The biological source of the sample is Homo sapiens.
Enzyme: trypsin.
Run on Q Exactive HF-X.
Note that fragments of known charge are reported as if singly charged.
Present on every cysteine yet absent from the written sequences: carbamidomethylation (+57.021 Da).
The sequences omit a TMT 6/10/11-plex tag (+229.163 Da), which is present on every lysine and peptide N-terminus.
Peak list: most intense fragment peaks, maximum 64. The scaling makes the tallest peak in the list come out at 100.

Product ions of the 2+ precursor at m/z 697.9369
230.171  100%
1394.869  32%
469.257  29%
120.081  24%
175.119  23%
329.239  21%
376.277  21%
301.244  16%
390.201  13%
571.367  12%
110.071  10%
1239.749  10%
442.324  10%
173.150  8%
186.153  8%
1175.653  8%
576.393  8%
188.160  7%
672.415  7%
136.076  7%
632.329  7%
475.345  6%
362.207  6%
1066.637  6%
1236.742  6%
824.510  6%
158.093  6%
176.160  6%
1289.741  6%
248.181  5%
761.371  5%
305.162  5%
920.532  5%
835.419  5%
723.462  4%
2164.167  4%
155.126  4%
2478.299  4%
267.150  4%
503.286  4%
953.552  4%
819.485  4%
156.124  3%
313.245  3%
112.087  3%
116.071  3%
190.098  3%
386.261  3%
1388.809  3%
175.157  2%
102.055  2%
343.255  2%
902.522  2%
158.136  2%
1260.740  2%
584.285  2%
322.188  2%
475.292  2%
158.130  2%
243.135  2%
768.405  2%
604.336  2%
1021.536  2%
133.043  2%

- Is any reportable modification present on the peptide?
  No modification to report.

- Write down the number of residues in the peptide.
  Residues: 8.

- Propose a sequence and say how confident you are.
  VLETFTVK - 0.99

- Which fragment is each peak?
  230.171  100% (intact tag)
1394.869  32% (parent)
469.257  29% (unknown)
120.081  24% (immonium F)
175.119  23% (unknown)
329.239  21% (b1)
376.277  21% (y1)
301.244  16% (a1)
390.201  13% (unknown)
571.367  12% (b3)
110.071  10% (unknown)
1239.749  10% (unknown)
442.324  10% (b2)
173.150  8% (unknown)
186.153  8% (unknown)
1175.653  8% (unknown)
576.393  8% (y3)
188.160  7% (unknown)
672.415  7% (b4)
136.076  7% (unknown)
632.329  7% (unknown)
475.345  6% (y2)
362.207  6% (unknown)
1066.637  6% (y7)
1236.742  6% (unknown)
824.510  6% (y5)
158.093  6% (unknown)
176.160  6% (unknown)
1289.741  6% (unknown)
248.181  5% (unknown)
761.371  5% (unknown)
305.162  5% (unknown)
920.532  5% (b6)
835.419  5% (unknown)
723.462  4% (y4)
2164.167  4% (unknown)
155.126  4% (unknown)
2478.299  4% (unknown)
267.150  4% (unknown)
503.286  4% (unknown)
953.552  4% (y6)
819.485  4% (b5)
156.124  3% (unknown)
313.245  3% (unknown)
112.087  3% (unknown)
116.071  3% (unknown)
190.098  3% (unknown)
386.261  3% (unknown)
1388.809  3% (unknown)
175.157  2% (unknown)
102.055  2% (immonium E)
343.255  2% (unknown)
902.522  2% (b6-H2O)
158.136  2% (unknown)
1260.740  2% (unknown)
584.285  2% (unknown)
322.188  2% (unknown)
475.292  2% (unknown)
158.130  2% (unknown)
243.135  2% (unknown)
768.405  2% (unknown)
604.336  2% (unknown)
1021.536  2% (unknown)
133.043  2% (unknown)

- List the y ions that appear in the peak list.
  y1, y2, y3, y4, y5, y6 and y7.

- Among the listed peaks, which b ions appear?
  b1, b2, b3, b4, b5 and b6.